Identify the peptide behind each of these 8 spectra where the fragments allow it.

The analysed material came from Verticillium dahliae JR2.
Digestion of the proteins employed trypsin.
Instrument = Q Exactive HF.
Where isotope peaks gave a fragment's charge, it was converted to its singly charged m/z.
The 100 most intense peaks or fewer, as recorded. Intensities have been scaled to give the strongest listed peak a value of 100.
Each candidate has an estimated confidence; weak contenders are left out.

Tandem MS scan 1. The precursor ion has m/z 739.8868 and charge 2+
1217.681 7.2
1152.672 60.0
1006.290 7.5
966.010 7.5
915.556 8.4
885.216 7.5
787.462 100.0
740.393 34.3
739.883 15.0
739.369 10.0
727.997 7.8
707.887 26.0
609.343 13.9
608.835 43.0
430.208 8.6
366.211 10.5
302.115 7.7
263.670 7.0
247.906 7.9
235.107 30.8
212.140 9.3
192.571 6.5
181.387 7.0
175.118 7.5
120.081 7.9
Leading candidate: DFPGM(ox)KPSTLLTR, probability 90%
Precursor error: -0.6 ppm
Assigned peaks: y7 = 787.462 | y11-64 = 1152.672 | y11^2 = 608.835 | a2 = 235.107 | precursor-64^2 = 707.887 | precursor^2 = 739.883 | y8 = 915.556 | Imm-F = 120.081 | int(PGM(ox)) = 302.115 | y1 = 175.118

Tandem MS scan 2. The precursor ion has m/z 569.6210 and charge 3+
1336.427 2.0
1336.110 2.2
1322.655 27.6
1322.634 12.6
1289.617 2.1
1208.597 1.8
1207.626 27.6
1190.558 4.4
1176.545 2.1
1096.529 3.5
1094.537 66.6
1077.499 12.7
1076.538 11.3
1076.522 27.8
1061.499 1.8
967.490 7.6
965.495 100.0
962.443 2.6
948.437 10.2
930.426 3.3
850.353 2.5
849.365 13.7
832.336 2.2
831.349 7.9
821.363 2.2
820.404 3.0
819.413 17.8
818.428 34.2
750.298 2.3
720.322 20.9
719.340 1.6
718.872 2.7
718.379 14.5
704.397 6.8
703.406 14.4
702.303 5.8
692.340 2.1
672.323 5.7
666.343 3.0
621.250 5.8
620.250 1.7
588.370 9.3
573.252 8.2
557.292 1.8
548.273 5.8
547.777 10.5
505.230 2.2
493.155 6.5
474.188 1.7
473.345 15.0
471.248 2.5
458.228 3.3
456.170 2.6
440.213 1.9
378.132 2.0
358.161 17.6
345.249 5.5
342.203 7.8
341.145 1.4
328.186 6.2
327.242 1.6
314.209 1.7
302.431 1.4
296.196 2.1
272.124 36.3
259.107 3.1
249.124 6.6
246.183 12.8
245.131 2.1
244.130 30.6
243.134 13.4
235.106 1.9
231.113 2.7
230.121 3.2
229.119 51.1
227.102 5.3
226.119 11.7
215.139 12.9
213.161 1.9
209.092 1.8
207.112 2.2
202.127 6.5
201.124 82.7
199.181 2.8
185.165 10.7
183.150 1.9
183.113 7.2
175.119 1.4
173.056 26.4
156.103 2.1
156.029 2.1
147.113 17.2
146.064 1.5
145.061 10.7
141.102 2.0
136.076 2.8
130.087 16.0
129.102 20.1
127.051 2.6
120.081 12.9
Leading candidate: DGVIDIEFDDDKVVK, probability 99%
Precursor error: +0.1 ppm
Assigned peaks: y8 = 965.495 | int(ID-28) = 201.124 | y9 = 1094.537 | int(ID) = 229.119 | b3 = 272.124 | y7 = 818.428 | a3 = 244.130 | y9-18 = 1076.522 | y11 = 1322.655 | y10 = 1207.626 | b2 = 173.056 | y1-18 = 129.102 | int(DIE) = 358.161 | y1 = 147.113 | y1-17 = 130.087 | y4 = 473.345 | y12^2 = 718.379 | y6 = 703.406 | int(IE) = 243.134 | Imm-F = 120.081 | int(IE-28) = 215.139 | y2 = 246.183 | y9-17 = 1077.499 | int(VI-28) = 185.165 | a2 = 145.061 | y9^2 = 547.777 | y5 = 588.370 | int(IDI) = 342.203 | int(FDDD) = 493.155 | int(ID-28) M+1 = 202.127 | int(VID) = 328.186 | y3 = 345.249 | int(DDKV) = 458.228 | int(ID) M+1 = 230.121 | int(IDIE) = 471.248 | int(DIEF) = 505.230 | a3 M+1 = 245.131 | int(FDD) = 378.132 | int(VI) = 213.161 | int(DDDK) = 474.188 | y3-18 = 327.242 | a2 M+1 = 146.064

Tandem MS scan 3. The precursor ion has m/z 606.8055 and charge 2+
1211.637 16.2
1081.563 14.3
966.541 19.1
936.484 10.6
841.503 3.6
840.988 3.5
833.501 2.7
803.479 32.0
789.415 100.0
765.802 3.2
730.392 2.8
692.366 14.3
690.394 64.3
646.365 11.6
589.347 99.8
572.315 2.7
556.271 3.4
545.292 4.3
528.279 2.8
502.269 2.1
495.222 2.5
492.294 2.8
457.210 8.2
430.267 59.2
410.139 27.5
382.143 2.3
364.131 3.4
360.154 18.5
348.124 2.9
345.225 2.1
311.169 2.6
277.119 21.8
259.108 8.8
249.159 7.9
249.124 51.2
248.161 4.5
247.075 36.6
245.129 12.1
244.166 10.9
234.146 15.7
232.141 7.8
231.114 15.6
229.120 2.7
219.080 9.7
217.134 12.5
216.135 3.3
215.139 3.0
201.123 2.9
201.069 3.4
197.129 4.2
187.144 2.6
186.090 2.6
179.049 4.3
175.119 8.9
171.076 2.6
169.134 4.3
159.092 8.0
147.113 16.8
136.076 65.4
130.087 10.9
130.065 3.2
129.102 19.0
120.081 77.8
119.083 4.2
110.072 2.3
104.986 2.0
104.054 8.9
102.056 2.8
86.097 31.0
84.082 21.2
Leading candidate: MDYLTPFIGR, probability 99%
Precursor error: -3.7 ppm
Assigned peaks: y5 = 589.347 | Imm-F = 120.081 | Imm-Y = 136.076 | y6 = 690.394 | b2 = 247.075 | y7 = 803.479 | Imm-L/I = 86.097 | b3 = 410.139 | y8 = 966.541 | y9 = 1081.563 | int(PF-28) = 217.134 | int(PF) = 245.129 | a2 = 219.080 | y1 = 175.119 | Imm-M = 104.054 | y2 = 232.141 | int(LT-18) = 197.129 | int(LT) = 215.139 | y4 = 492.294 | y5-17 = 572.315 | int(LT-28) = 187.144 | a3 = 382.143 | y3 = 345.225

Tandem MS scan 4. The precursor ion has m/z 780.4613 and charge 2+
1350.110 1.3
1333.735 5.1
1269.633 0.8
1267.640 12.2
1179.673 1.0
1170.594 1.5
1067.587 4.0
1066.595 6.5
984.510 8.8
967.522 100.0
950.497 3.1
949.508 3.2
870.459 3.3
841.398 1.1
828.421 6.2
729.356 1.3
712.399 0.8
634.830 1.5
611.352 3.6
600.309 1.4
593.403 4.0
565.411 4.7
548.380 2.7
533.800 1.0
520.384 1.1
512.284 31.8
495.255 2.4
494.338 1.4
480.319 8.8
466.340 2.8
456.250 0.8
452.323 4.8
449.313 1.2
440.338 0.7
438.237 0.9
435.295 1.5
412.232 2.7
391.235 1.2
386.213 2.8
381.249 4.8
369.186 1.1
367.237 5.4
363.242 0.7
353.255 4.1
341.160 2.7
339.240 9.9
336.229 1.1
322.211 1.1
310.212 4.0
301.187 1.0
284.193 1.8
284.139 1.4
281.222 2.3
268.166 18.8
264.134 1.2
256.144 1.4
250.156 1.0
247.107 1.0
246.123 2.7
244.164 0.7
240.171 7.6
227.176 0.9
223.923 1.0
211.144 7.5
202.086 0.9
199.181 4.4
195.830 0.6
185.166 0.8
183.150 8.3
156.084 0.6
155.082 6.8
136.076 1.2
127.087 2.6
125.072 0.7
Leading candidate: LLGPIVPGTTVPNGPK, probability 99%
Precursor error: -0.1 ppm
Assigned peaks: y10 = 967.522 | y5 = 512.284 | int(LGP) = 268.166 | int(PI-28) = 183.150 | int(PI) = 211.144 | int(GP) = 155.082 | y11 = 1066.595 | int(GPIV) = 367.237 | y14 = 1333.735 | b4 = 381.249 | a6 = 565.411 | a2 = 199.181 | a4 = 353.255 | b6 = 593.403 | int(PIV) = 310.212 | y6 = 611.352 | y9 = 870.459 | y10-18 = 949.508 | y10-17 = 950.497 | a5 = 466.340 | int(GP-28) = 127.087 | y5-17 = 495.255 | b3 = 284.193 | b5 = 494.338 | y12 = 1179.673 | y11^2 = 533.800 | y3 = 301.187 | b2 = 227.176 | y7 = 712.399 | y2 = 244.164 | b4-18 = 363.242 | int(GP) M+1 = 156.084

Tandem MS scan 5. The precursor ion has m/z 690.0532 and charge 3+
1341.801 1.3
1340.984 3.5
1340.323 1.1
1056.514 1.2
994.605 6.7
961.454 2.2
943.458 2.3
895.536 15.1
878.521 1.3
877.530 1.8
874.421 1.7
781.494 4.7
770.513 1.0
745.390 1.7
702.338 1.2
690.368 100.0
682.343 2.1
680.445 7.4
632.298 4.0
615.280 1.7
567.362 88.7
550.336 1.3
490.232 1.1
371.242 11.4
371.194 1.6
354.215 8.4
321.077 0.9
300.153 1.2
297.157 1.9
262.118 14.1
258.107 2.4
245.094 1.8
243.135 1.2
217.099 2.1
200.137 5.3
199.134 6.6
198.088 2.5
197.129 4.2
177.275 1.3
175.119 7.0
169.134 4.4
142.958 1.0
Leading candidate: FNIDAALESIVNTIPVPVR, probability 99%
Precursor error: +0.6 ppm
Assigned peaks: y5 = 567.362 | y8 = 895.536 | b2 = 262.118 | y3 = 371.242 | y3-17 = 354.215 | y6 = 680.445 | y1 = 175.119 | y9 = 994.605 | y7 = 781.494 | int(PV-28) = 169.134 | int(PV) = 197.129 | b6 = 632.298 | int(DAA) = 258.107 | b9-18 = 943.458 | b9 = 961.454 | b2-17 = 245.094 | y8-18 = 877.530 | b6-17 = 615.280 | b7 = 745.390 | b8 = 874.421 | int(IDAA) = 371.194 | y5-17 = 550.336 | int(LE) = 243.135 | int(IDA) = 300.153 | b4 = 490.232

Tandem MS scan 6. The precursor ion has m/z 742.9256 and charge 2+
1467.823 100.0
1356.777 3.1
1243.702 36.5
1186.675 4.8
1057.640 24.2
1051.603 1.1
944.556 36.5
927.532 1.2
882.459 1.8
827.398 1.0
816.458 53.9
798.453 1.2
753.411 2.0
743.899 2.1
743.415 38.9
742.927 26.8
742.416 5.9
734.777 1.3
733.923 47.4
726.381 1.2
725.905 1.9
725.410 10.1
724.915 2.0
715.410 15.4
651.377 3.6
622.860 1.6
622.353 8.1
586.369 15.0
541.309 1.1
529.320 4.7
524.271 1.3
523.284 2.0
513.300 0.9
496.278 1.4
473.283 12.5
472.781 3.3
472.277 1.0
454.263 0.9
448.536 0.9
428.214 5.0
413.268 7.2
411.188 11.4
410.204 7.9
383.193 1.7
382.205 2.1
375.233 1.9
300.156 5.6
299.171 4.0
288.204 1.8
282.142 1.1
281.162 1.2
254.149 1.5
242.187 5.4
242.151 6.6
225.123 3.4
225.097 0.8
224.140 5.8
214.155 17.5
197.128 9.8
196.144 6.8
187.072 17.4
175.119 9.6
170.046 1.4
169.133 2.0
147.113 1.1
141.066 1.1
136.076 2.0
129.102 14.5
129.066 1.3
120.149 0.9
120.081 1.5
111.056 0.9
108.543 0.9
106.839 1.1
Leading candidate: QLGELKTELGQLR, probability 99%
Precursor error: +0.5 ppm
Assigned peaks: y7 = 816.458 | precursor-18^2 = 733.923 | y11 = 1243.702 | y8 = 944.556 | precursor^2 = 742.927 | y9 = 1057.640 | a2 = 214.155 | int(GE) = 187.072 | y6 = 715.410 | y5 = 586.369 | y4 = 473.283 | b4-17 = 411.188 | y1 = 175.119 | y11^2 = 622.353 | b4-18 = 410.204 | b2 = 242.151 | b2-18 = 224.140 | int(LGE) = 300.156 | int(LK) = 242.187 | b4 = 428.214 | y10 = 1186.675 | y9^2 = 529.320 | b3 = 299.171 | b6-18 = 651.377 | b2-17 = 225.123 | y8^2 = 472.781 | y12 = 1356.777 | b7-17 = 753.411 | b5-18 = 523.284 | y2 = 288.204 | b8-17 = 882.459 | y11^2 M+1 = 622.860 | b5-17 = 524.271 | y7-18 = 798.453 | y8-17 = 927.532 | b3-18 = 281.162 | b3-17 = 282.142 | int(ELKT) = 472.277

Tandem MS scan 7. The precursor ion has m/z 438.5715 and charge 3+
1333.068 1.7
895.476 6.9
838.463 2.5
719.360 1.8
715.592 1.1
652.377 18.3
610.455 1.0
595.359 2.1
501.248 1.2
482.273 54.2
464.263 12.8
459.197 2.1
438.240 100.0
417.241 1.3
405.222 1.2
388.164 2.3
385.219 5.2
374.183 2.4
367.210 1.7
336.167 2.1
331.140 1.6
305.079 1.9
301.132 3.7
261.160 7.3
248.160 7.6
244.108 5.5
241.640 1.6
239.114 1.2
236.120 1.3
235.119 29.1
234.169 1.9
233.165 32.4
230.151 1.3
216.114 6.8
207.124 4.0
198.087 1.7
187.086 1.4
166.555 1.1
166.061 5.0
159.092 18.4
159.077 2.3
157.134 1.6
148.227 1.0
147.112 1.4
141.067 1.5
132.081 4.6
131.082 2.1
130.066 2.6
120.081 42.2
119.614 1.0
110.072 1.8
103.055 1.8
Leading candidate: FIASGWGIPHTK, probability 99%
Precursor error: -0.1 ppm
Assigned peaks: y4 = 482.273 | Imm-F = 120.081 | a2 = 233.165 | int(PH) = 235.119 | Imm-W = 159.092 | y6 = 652.377 | y4-18 = 464.263 | y2 = 248.160 | b2 = 261.160 | y8 = 895.476 | int(GW-28) = 216.114 | int(GW) = 244.108 | y3 = 385.219 | int(PH-28) = 207.124 | int(GWG) = 301.132 | y7 = 838.463 | int(AS) = 159.077 | int(SGWG) = 388.164 | int(PHT) = 336.167 | y5 = 595.359 | int(AS-28) = 131.082 | a2 M+1 = 234.169 | Imm-H = 110.072 | b7 = 719.360 | y3-18 = 367.210 | int(SGW) = 331.140 | y4^2 = 241.640 | int(AS-18) = 141.067 | y1 = 147.112 | int(PH) M+1 = 236.120 | y2-18 = 230.151 | int(HT) = 239.114 | int(GIPH) = 405.222

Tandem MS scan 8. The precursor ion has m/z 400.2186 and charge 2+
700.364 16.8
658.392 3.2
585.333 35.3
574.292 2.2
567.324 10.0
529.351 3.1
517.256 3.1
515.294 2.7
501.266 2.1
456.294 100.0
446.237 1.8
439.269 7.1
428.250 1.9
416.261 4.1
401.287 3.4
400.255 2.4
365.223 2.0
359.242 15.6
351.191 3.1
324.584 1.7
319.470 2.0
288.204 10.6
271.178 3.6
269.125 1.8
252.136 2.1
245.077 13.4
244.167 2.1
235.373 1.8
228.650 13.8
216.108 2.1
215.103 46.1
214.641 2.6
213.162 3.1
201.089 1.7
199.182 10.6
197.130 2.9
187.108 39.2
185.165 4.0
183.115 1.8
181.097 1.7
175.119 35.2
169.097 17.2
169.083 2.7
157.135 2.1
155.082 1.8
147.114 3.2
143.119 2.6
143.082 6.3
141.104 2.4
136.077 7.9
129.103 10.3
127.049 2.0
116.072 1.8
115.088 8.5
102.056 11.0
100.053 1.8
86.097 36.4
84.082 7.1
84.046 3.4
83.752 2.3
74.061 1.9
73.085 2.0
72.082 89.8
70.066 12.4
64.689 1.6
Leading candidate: DVEAPLR, probability 50%; alternatively DVEPALR, probability 30%
Assigned peaks under the best match: y4 = 456.294 | Imm-V = 72.082 | b2 = 215.103 | a2 = 187.108 | Imm-L/I = 86.097 | y5 = 585.333 | y1 = 175.119 | int(AP) = 169.097 | y4^2 = 228.650 | Imm-P = 70.066 | Imm-E = 102.056 | y2 = 288.204 | y5-18 = 567.324 | y4-17 = 439.269 | y2-17 = 271.178 | Imm-E-18 = 84.046 | int(AP-28) = 141.104 | b2 M+1 = 216.108 | Imm-V M+1 = 73.085 | int(EA) = 201.089